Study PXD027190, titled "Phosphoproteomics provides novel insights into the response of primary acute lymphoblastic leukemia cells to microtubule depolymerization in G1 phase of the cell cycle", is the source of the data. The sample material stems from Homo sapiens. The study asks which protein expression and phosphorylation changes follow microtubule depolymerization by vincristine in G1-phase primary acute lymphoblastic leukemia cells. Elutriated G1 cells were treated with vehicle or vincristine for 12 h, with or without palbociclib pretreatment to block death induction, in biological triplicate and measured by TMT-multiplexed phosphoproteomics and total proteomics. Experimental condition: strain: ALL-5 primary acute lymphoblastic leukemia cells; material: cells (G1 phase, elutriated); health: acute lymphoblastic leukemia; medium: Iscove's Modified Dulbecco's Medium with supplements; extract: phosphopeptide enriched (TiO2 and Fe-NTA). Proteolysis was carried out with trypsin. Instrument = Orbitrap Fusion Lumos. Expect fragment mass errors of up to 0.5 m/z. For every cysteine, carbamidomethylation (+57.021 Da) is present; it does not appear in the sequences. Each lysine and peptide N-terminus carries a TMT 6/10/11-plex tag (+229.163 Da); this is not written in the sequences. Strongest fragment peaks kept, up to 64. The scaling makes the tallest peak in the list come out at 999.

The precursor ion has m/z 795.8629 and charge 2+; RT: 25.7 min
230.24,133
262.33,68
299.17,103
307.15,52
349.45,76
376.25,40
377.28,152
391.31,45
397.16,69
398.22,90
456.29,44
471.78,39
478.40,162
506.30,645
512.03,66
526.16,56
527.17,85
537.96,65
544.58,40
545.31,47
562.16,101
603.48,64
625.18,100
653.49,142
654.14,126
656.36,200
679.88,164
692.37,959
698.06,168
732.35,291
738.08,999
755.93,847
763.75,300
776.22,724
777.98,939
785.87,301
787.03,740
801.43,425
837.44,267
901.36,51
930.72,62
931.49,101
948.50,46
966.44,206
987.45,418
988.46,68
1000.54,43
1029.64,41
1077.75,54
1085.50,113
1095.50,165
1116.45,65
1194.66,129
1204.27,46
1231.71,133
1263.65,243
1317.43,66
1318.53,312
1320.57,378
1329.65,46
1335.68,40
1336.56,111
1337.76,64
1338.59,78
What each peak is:
562.16 y4
837.44 y6 +FQ
966.44 y7 +E
1095.50 y8 +E
1194.66 y9 +V
397.16 b1 +S(ph)
625.18 b3 +VE
901.36 b5 +EF
1029.64 b6 +Q
545.31 y4-NH3
948.50 y7-H2O
398.22 b2-H3PO4
478.40 b2-H2O
527.17 b3-H3PO4
656.36 b4-H3PO4
931.49 b6-H3PO4
1318.53 b9-H3PO4
787.03 precursor-H2O 2+
Rank 1: S(ph)VEEFQCLNR (very high, 99%)
Formula: C61[13C]4H105N17[15N]O24PS | Calculated monoisotopic mass: 1589.7112 Da | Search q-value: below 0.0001 | Neutral mass: 1589.711 Da | Stretches of unproven order: C7-R10